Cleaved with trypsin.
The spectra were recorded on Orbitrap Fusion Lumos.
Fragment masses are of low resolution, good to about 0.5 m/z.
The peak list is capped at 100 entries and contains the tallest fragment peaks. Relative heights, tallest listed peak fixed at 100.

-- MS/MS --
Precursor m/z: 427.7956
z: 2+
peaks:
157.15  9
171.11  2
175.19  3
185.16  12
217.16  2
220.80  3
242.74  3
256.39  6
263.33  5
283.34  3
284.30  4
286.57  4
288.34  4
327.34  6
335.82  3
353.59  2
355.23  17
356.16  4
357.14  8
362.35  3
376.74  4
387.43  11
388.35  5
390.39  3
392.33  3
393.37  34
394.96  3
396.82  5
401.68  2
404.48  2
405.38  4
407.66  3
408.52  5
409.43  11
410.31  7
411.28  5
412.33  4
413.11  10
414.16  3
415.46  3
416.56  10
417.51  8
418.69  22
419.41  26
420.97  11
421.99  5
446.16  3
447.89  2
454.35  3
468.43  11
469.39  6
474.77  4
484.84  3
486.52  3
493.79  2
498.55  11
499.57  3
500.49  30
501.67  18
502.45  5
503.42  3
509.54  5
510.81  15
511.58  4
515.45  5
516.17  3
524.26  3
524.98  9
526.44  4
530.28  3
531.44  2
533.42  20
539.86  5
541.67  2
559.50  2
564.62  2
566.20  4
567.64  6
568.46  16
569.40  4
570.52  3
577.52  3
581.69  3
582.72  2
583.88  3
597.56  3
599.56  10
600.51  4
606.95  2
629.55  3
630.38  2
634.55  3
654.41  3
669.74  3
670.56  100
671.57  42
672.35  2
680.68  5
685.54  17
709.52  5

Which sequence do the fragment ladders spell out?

The precursor ion at m/z 427.7956 carries charge 2+, so its neutral mass is 853.577 Da.

Here is the y series, read from the C-terminus and starting from water plus a proton (19.018):
y1 175.19: +156.17 = R
y2 288.34: +113.15 = L/I
y3 387.43: +99.09 = V
y4 500.49: +113.06 = L/I
y5 599.56: +99.07 = V
y6 670.56: +71.00 = A
From the last y ion to the whole peptide (MH+): 184.02 = possibly A + L/I, or P + S

Start at 1.007 (a proton) and follow the b series from the N-terminus:
b2 185.16: +184.15 = possibly A + L/I, or P + S
b4 355.23: +170.07 = possibly A + V, or G + L/I
b5 468.43: +113.20 = L/I
Going from the last b ion to the whole peptide (MH+ minus water): 368.14 = an unread stretch

Reading, N- to C-terminus: {184.15}AVLVLR (unresolved stretches are given as masses). Each L may be isoleucine.

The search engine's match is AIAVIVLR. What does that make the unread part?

Gap 184.15 -> AI (184.121)
Whole peptide: calculated 853.575 Da, measured 853.577.

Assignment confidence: 99%
Matched peaks: 157.15: a2 or y1-H2O, 175.19: y1, 185.16: b2, 288.34: y2, 355.23: b4, 356.16: b4 isotope, 387.43: y3, 418.69: parent-H2O++, 468.43: b5, 500.49: y4, 599.56: y5, 600.51: y5 isotope, 670.56: y6, 671.57: y6 isotope